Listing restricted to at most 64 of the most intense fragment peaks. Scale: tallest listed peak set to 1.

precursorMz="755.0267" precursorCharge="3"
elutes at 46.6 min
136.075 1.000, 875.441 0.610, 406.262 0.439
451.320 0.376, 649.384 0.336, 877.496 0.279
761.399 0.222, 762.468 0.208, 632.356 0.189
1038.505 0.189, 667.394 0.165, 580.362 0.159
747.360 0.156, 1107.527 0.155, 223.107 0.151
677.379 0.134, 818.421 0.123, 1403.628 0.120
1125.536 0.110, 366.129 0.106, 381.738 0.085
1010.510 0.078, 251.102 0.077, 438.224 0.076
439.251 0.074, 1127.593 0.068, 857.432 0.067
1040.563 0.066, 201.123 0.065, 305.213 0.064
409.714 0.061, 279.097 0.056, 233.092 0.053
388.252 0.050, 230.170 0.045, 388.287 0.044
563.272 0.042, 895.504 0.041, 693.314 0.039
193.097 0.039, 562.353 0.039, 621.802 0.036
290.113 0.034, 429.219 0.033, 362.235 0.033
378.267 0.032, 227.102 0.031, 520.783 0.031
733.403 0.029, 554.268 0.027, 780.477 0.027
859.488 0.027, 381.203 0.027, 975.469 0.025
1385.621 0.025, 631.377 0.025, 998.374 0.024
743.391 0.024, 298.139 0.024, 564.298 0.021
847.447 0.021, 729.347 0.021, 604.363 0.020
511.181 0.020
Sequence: [+304.2071]-TPEEGGYSYDIS[+79.9663]EK[+304.2071] 99%
PTMs: a TMTpro tag on the N-terminus, phosphorylation on S12 and a TMTpro tag on K14; Formula: C84[13C]14H150N17[15N]4O37P; Monoisotopic mass: 2262.0590 Da; Precursor mass error: -0.3 ppm; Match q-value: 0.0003; Source protein: Microtubule-associated protein 1B (MAP1B, P46821); Location: 1949-1962; Species: Homo sapiens; Observed mass: 2262.058 Da; Order not shown by the fragments: P2-E3
Annotation:
136.075  Imm-Y
223.107  internal-YS-CO
227.102  internal-PE
233.092  internal-YS-H2O
251.102  internal-YS
279.097  internal-YD
305.213  tag ion
366.129  internal-SYD
378.267  a(1)
381.738  y(4)-H3PO4++
406.262  b(1)
439.251  y(5)-H3PO4++
451.320  y(1)
520.783  y(6)-H3PO4++
562.353  y(2)-H2O
564.298  y(7)-H3PO4++
580.362  y(2)
604.363  a(3)
632.356  b(3)
649.384  y(3)-H3PO4
729.347  y(3)-H2O
733.403  a(4)
743.391  b(4)-H2O
747.360  y(3)
761.399  b(4)
762.468  y(4)-H3PO4
818.421  b(5)
847.447  a(6)
857.432  b(6)-H2O
875.441  b(6)
877.496  y(5)-H3PO4
975.469  y(5)
1010.510  a(7)
1038.505  b(7)
1040.563  y(6)-H3PO4
1107.527  b(8)-H2O
1125.536  b(8)
1127.593  y(7)-H3PO4
1385.621  b(10)-H2O
1403.628  b(10)

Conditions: The sample comes from Homo sapiens. The sample: run type: fraction series; extract: Fe-NTA phosphopeptide enrichment; fraction: 9. Enzyme used for proteolysis: trypsin. Peptides were fragmented with HCD and the spectra were recorded on Orbitrap Ascend.